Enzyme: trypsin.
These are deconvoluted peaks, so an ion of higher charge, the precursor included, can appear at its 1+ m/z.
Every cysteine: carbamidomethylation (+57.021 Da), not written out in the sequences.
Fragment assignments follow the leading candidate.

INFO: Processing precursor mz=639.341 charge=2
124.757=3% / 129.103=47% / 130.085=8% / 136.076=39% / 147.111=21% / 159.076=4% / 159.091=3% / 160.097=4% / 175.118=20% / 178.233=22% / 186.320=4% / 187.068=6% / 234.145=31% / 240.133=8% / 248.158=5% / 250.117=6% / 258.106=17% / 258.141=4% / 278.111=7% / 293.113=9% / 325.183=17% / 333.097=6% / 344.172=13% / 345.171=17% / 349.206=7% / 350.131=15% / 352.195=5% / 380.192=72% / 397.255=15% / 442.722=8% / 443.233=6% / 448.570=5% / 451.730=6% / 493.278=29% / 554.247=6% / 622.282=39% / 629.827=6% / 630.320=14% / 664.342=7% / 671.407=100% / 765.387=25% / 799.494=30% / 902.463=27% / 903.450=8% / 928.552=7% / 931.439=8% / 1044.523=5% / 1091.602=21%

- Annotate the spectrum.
  147.111: y1 +K | 234.145: y2 +S | 671.407: y6 | 799.494: y7 +K | 928.552: y8 +E | 1091.602: y9 +Y | 187.068: b2 +AD | 350.131: b3 +Y | 931.439: b8 | 1044.523: b9 +I | 129.103: y1-H2O | 130.085: y1-NH3 | 159.076: a2 | 903.450: a8 | 630.320: prec-H2O++ | 325.183: internal-PVQ | 136.076: Imm-Y

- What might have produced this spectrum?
  ADYEKPVQISK (0.99)

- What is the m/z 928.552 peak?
  For m/z 928.552, the assignment is y8: the last 8 residues (EKPVQISK), charge 1+.

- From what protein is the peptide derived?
  Translin (LOC113504096, A0A7E5WPC1, Trichoplusia ni), residues 165 to 175.